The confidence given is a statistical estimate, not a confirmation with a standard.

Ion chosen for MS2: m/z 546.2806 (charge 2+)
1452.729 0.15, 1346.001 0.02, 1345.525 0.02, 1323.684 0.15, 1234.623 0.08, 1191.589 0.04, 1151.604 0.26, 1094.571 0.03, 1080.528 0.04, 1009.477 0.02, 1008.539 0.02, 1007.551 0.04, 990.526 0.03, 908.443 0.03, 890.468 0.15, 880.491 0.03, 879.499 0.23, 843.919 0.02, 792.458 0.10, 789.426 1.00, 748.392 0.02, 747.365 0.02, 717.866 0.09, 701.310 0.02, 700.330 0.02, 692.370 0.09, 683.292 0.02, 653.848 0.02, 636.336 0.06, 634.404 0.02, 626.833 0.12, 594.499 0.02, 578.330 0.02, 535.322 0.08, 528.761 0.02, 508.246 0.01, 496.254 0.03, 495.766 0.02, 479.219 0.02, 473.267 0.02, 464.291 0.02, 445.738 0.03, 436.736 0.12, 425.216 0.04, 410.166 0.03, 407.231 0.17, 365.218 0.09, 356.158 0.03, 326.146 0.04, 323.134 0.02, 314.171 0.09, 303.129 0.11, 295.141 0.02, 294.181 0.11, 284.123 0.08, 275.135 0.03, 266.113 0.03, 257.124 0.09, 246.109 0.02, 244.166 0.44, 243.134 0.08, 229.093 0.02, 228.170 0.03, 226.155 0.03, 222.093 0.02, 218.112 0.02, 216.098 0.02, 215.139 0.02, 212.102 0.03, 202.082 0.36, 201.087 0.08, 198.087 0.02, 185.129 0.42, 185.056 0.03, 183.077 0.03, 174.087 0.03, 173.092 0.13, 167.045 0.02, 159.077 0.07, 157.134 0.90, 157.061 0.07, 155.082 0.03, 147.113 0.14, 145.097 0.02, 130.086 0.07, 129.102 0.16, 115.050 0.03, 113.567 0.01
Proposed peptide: SNTPNNVAFK
Probability correct: 0.90
Modified residues: none | Formula: C47H74N14O16 | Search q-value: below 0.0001 | Species: Verticillium dahliae | Measured neutral mass: 1090.547 Da
Fragment annotation: 147.113 -> y1, 294.181 -> y2, 365.218 -> y3, 464.291 -> y4, 578.330 -> y5, 692.370 -> y6, 789.426 -> y7, 890.468 -> y8, 445.738 -> y8++, 202.082 -> b2, 303.129 -> b3, 129.102 -> y1-H2O, 130.086 -> y1-NH3, 436.736 -> y8-H2O++, 185.056 -> b2-NH3, 174.087 -> a2, 275.135 -> a3, 326.146 -> internal PNN, 425.216 -> internal PNNV, 496.254 -> internal PNNVA

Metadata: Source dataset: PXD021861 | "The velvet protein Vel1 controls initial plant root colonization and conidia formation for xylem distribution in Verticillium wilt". The sample was taken from Verticillium dahliae JR2. Sample conditions: strain: JR2; material: mycelium; medium: potato dextrose medium; time: 72 h growth; extract: GFP-Trap affinity pull-down. The protease here was trypsin. MS/MS acquired on Q Exactive HF. Where isotope peaks gave a fragment's charge, it was converted to its singly charged m/z.